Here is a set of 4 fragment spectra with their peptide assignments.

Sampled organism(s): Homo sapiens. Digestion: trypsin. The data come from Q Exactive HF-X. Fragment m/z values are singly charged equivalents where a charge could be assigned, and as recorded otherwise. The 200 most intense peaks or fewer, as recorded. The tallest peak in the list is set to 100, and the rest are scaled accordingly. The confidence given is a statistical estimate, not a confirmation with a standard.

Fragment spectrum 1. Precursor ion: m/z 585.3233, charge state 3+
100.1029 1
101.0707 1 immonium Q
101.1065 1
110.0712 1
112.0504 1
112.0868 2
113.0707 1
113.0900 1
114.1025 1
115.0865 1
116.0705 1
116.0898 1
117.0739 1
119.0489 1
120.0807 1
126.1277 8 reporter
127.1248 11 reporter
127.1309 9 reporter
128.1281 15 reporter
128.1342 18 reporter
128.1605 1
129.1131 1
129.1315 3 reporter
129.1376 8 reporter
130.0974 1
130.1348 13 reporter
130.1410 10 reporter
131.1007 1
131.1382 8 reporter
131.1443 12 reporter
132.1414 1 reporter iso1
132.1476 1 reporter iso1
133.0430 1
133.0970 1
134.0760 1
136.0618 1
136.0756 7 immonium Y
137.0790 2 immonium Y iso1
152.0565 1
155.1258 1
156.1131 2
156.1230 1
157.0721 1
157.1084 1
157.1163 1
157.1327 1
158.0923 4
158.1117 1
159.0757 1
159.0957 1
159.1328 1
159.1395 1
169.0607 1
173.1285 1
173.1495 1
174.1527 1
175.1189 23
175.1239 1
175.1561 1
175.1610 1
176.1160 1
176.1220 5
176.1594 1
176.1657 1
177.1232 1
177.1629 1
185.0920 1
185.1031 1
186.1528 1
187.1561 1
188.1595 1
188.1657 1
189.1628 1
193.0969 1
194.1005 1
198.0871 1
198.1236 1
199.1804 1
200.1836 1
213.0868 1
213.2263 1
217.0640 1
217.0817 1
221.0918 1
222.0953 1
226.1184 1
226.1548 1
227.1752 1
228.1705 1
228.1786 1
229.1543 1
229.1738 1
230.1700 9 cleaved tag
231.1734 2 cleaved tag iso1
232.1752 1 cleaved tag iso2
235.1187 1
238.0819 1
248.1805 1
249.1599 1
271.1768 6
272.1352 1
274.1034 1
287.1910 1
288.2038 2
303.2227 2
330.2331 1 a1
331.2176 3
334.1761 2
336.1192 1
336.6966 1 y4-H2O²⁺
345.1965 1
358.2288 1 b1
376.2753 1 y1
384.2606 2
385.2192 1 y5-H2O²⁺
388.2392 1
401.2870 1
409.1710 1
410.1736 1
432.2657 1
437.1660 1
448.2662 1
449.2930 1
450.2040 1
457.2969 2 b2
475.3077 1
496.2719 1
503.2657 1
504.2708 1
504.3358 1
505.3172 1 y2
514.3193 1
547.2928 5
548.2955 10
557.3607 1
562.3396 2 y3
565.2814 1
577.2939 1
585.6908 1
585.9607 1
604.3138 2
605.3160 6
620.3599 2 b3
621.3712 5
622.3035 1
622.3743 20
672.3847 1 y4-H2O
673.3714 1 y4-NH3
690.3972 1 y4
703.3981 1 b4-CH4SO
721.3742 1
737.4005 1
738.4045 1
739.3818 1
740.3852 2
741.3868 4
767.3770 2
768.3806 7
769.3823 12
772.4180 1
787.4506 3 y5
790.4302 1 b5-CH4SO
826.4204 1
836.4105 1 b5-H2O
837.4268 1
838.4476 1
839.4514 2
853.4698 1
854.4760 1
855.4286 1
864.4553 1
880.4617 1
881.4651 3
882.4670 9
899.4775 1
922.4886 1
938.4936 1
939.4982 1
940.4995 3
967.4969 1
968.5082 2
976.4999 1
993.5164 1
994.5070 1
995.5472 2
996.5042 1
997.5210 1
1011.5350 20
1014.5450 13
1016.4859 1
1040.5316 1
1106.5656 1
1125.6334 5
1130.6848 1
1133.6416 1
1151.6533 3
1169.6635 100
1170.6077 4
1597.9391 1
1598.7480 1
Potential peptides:
- [TMT6plex]-QVYM[Oxidation]SLPQGEK[TMT6plex] - 0.90
Chemical formula: C72[13C]8H130N16[15N]2O23S; Bonds covered: 8 of 10

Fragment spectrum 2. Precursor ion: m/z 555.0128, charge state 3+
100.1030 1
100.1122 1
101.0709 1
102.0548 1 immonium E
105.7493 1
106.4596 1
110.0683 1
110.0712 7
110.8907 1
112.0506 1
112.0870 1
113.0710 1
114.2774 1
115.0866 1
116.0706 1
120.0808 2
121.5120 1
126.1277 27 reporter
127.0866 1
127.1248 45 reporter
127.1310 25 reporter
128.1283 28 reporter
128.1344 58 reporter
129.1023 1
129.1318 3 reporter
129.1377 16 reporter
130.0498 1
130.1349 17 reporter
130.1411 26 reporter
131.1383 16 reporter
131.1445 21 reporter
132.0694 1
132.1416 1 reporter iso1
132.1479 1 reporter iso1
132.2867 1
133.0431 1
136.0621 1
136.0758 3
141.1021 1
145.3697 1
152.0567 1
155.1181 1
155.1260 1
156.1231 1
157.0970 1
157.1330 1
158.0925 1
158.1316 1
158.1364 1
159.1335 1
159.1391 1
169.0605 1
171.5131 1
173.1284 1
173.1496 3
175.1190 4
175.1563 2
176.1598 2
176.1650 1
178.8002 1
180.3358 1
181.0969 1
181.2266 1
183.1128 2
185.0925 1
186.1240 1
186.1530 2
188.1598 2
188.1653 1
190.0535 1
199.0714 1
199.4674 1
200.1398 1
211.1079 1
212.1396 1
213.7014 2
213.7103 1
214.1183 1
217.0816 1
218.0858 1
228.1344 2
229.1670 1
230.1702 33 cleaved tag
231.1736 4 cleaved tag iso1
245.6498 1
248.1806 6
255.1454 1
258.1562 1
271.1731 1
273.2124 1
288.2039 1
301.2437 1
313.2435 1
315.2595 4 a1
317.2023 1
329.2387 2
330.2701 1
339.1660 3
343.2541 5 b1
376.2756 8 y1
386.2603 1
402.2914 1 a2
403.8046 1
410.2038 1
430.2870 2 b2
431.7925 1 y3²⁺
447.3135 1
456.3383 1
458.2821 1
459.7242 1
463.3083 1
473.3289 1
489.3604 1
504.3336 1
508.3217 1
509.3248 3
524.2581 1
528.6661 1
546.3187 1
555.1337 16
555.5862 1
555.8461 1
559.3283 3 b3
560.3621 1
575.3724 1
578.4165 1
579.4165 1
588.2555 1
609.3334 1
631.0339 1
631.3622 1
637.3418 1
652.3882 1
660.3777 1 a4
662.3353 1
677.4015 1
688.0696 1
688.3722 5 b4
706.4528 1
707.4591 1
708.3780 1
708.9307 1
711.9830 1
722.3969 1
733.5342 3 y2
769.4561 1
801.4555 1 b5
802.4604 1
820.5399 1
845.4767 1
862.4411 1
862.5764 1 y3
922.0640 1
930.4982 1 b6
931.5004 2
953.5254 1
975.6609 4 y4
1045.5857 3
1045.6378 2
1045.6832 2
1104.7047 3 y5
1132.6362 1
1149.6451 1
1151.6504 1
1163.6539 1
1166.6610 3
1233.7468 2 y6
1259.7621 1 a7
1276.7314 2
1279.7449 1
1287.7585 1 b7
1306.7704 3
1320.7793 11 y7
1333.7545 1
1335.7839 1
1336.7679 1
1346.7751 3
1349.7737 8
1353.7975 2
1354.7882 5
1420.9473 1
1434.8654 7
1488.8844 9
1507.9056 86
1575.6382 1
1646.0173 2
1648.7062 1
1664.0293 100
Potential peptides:
- [TMT6plex]-LSEEIEK[TMT6plex]K[TMT6plex] - 0.90
Chemical formula: C66[13C]12H134N13[15N]3O22; Bonds covered: 7 of 7

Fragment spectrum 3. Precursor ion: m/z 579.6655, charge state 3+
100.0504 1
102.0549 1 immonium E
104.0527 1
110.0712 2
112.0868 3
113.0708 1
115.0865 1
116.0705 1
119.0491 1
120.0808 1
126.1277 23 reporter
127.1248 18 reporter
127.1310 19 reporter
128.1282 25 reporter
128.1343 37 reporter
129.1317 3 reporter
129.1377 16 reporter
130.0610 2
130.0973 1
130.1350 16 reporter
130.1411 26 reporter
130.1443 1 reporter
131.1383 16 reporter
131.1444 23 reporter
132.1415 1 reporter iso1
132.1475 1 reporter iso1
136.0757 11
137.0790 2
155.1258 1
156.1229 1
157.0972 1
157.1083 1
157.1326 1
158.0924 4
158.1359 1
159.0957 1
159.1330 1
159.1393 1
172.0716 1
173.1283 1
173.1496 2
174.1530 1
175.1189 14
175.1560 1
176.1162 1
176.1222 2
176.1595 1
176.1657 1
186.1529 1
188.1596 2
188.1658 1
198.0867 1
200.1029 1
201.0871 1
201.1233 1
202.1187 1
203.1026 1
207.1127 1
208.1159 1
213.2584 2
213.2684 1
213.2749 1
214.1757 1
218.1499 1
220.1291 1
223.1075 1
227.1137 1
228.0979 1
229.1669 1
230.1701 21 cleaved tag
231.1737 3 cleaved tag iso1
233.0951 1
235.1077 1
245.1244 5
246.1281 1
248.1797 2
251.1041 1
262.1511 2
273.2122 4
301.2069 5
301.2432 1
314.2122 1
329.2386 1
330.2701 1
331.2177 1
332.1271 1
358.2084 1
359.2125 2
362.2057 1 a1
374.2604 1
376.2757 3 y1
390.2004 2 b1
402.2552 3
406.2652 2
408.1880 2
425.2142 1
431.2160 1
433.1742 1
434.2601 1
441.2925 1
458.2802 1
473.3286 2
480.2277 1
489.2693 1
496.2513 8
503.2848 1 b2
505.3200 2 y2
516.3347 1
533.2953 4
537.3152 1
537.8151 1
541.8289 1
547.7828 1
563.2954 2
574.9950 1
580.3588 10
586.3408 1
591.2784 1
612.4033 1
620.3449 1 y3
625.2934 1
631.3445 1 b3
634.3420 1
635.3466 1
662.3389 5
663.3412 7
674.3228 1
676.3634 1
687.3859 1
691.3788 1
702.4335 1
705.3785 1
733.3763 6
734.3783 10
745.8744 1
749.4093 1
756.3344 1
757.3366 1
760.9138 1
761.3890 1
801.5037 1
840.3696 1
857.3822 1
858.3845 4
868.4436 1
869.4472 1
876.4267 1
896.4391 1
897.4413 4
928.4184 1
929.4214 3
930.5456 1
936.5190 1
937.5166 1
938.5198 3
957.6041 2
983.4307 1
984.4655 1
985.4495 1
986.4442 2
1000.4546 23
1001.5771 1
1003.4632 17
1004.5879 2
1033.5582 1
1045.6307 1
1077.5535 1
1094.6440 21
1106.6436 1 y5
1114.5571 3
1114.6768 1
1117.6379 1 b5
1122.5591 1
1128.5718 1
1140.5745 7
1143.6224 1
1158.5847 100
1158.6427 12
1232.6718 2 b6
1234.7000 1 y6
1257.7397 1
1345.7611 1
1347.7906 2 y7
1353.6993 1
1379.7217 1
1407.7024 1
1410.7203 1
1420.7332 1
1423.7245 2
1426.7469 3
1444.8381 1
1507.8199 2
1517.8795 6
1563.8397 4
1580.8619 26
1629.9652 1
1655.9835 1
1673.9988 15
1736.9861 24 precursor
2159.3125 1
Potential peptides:
- [TMT6plex]-C[Carbamidomethyl]IQEK[TMT6plex]DEK[TMT6plex] - 0.90
Chemical formula: C66[13C]12H132N15[15N]3O23S; Bonds covered: 6 of 7

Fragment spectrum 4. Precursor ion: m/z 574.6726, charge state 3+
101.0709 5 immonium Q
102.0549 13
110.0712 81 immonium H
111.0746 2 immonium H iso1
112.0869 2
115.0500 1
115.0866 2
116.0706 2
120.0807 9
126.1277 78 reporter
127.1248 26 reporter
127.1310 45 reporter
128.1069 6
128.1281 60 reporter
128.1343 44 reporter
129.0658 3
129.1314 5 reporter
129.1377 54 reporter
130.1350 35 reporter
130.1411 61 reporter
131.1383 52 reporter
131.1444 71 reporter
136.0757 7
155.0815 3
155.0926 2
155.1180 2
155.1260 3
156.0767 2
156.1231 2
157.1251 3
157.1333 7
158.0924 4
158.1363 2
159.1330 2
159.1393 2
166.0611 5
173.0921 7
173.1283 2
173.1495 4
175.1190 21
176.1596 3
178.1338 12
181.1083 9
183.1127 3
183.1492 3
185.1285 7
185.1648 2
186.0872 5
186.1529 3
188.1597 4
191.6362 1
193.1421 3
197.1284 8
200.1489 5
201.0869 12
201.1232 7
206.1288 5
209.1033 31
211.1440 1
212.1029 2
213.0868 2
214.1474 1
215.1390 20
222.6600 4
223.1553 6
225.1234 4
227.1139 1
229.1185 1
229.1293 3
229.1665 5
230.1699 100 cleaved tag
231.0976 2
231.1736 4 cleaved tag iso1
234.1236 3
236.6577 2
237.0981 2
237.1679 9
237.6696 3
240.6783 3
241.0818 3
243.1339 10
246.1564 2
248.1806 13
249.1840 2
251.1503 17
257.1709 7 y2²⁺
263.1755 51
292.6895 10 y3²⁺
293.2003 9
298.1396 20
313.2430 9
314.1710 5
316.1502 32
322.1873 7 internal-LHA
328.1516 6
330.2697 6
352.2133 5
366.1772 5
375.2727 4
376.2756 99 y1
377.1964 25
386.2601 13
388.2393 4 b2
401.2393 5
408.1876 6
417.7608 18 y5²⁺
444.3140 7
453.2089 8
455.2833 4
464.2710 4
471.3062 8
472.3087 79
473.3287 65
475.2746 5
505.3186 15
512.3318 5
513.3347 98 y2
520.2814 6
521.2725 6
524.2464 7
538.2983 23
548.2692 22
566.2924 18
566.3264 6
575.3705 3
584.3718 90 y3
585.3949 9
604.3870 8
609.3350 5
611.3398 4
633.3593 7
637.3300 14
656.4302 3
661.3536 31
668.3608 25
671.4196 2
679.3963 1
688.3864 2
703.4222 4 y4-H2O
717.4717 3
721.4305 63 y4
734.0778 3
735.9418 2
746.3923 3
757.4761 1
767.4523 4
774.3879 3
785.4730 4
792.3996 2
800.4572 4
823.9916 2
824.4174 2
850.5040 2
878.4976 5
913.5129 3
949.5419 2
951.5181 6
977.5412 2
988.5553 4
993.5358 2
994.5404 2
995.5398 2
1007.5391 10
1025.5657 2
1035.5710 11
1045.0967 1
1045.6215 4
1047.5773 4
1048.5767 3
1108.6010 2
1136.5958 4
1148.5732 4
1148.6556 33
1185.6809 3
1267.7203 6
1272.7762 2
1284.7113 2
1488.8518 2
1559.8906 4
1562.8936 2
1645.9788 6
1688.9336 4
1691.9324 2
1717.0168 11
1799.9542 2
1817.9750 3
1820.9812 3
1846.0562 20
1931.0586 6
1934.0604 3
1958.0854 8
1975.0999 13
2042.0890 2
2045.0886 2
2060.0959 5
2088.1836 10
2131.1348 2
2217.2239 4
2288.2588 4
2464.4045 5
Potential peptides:
- [TMT6plex]-TGQSLATLHAHK[TMT6plex] - 0.95
Chemical formula: C70[13C]8H130N20[15N]2O21; Bonds covered: 6 of 11